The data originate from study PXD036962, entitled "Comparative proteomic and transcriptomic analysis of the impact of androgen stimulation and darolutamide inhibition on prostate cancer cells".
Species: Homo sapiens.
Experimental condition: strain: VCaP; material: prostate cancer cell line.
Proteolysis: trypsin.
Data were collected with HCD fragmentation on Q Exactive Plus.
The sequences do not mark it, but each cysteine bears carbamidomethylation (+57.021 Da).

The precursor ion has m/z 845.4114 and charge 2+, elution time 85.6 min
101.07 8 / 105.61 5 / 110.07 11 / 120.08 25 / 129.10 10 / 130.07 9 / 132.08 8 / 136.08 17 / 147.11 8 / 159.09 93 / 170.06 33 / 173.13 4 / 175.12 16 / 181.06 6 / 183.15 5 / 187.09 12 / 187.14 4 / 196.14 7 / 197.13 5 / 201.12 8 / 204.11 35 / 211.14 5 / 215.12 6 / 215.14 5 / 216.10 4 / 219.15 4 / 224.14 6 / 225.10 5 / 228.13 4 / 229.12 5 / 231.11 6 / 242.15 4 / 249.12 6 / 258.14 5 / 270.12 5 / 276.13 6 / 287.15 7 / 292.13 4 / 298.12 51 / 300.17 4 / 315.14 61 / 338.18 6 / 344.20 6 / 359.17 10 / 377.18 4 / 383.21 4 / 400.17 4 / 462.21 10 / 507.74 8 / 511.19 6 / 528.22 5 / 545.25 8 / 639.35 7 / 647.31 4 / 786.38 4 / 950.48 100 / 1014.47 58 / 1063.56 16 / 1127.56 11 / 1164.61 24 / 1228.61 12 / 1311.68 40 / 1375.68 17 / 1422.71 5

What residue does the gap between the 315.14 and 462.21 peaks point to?
Difference 147.07, in line with phenylalanine (F) (residue mass 147.07).

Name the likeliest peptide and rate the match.
WQFTLPMM[Oxidation]STLYR (0.95)

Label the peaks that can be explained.
101.07 imm(Q), 120.08 imm(F), 136.08 imm(Y), 159.09 imm(W), 175.12 y1+, 183.15 int LP-CO, 187.14 int TL-CO, 197.13 int TL-H2O, 211.14 int LP, 215.14 int TL, 231.11 int FT-H2O, 249.12 int FT, 276.13 int QF, 287.15 a2+, 298.12 b2-NH3+, 315.14 b2+, 338.18 y2+, 359.17 int QFT-H2O, 377.18 int QFT, 462.21 b3+, 507.74 y8++, 545.25 b4-H2O+, 639.35 y5+, 786.38 y6+, 950.48 y8-CH4SO+, 1014.47 y8+, 1063.56 y9-CH4SO+, 1127.56 y9+, 1164.61 y10-CH4SO+, 1228.61 y10+, 1311.68 y11-CH4SO+, 1375.68 y11+

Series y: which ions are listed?
y1, y2, y5, y6, y8, y9, y10 and y11.